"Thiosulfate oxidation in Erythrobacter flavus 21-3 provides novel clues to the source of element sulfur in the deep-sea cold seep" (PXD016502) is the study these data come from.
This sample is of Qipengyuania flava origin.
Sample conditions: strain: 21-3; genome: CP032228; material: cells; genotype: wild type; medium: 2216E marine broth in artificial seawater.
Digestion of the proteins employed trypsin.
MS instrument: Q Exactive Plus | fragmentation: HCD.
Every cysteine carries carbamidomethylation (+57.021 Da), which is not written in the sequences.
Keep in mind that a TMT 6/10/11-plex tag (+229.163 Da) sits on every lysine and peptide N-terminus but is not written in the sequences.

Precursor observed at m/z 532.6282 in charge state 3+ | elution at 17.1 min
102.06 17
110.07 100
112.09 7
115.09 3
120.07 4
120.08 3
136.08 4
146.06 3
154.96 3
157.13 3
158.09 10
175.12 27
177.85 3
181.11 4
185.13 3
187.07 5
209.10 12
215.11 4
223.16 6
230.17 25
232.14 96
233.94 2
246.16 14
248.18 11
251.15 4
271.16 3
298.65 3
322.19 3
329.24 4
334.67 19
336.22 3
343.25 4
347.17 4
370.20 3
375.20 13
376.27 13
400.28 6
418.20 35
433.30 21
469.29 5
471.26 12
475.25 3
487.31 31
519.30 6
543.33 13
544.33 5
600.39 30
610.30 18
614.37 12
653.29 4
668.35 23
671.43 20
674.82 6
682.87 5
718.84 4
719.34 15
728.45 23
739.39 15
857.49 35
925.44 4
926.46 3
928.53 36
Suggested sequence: VASLAGEAHIADGR - secure, 99%
Elemental formula: C65[13C]4H115N20[15N]O22; Calculated mass: 1594.8630 Da; Precursor mass error: -0.1 ppm; Explained intensity: 75%; Protein: Translocation and assembly module TamB C-terminal domain-containing protein (D0Y83_04980, A0A5P6N9N8); Residues: 167-180; Protein's organism: Qipengyuania flava; Order not fixed by the main ion series: H9-I10
Peak identities:
102.06 17 immonium E
110.07 100 immonium H
112.09 7 immonium R-NH3
115.09 3 ?
120.07 4 ?
120.08 3 ?
136.08 4 ?
146.06 3 ?
154.96 3 ?
157.13 3 internal LA-CO
158.09 10 y1-NH3
175.12 27 y1
177.85 3 ?
181.11 4 internal AH-CO
185.13 3 internal LA
187.07 5 internal GE
209.10 12 internal AH
215.11 4 y2-NH3
223.16 6 internal HI-CO
230.17 25 cleaved tag
232.14 96 y2
233.94 2 ?
246.16 14 ?
248.18 11 ?
251.15 4 internal HI
271.16 3 ?
298.65 3 ?
322.19 3 internal AHI
329.24 4 b1
334.67 19 y6++
336.22 3 ?
343.25 4 ?
347.17 4 y3
370.20 3 y7++
375.20 13 ?
376.27 13 ?
400.28 6 b2
418.20 35 y4
433.30 21 ?
469.29 5 b3-H2O
471.26 12 ?
475.25 3 ?
487.31 31 b3
519.30 6 ?
543.33 13 ?
544.33 5 ?
600.39 30 b4
610.30 18 ?
614.37 12 ?
653.29 4 ?
668.35 23 y6
671.43 20 b5
674.82 6 ?
682.87 5 b12++
718.84 4 ?
719.34 15 ?
728.45 23 b6
739.39 15 y7
857.49 35 b7
925.44 4 y9
926.46 3 ?
928.53 36 b8